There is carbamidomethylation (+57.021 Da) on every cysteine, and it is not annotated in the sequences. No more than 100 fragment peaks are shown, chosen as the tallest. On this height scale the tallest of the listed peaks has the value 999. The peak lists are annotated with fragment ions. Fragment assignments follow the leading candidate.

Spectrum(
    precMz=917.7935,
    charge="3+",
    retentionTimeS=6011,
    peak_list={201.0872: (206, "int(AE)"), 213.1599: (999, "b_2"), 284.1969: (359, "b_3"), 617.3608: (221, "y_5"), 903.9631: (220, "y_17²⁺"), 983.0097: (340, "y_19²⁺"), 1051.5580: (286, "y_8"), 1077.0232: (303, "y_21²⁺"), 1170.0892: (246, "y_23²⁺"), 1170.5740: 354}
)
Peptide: VLAEGEGMSAGLAATAVGDYRDLETVR
Chance of being right: 90%
Competing matches: none
Modifications: none | Formula: C116H191N33O42S | Precursor mass error: +1.5 ppm | Cleavages seen: 8 of 26 | Order not fixed by the main ion series: V1-L2, G5-E6, G7-M8, S9-A10, G11-D19, Y20-D22, L23-R27

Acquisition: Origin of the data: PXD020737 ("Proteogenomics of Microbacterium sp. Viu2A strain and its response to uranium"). Origin (species): Microbacterium sp. Recorded for this sample: strain: Viu2A. Digestion enzyme: trypsin. MS used: Q Exactive HF.